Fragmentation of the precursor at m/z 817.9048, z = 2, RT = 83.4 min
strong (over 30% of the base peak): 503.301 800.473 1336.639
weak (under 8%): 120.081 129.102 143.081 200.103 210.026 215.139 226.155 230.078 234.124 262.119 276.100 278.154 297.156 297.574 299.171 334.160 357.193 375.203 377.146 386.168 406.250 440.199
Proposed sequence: [+43.0058]-VGVNDFC[+57.0215]PTVPKMK, probability 0.85; none of these, probability 0.15
Mods: carbamylation on the N-terminus and carbamidomethylation on C7; Elemental formula: C71H115N19O21S2; Monoisotopic mass: 1633.7956 Da; Precursor mass error: -0.4 ppm; Bonds covered: 7 of 13; Protein match: Asporin (ASPN, Q9BXN1); Taxon: Homo sapiens; Order not shown by the fragments: N4-C7, P8-V10, M13-K14
Fragment matches:
503.30 y4
800.47 y7
1336.64 y11
386.17 int GVND
200.10 b2
226.16 int PK
278.15 y2
129.10 y1-H2O
230.08 int ND
406.25 y3
299.17 b3
377.15 int NDF
143.08 b1
120.08 F immonium

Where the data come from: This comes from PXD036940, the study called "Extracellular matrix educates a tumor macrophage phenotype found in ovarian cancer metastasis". Sample from Homo sapiens. Sample conditions: clinical group: ovarian cancer metastasis; extract: ECM enrichment, urea solubilization, trypsin digest. The proteins underwent trypsin digestion. Recorded on Q Exactive.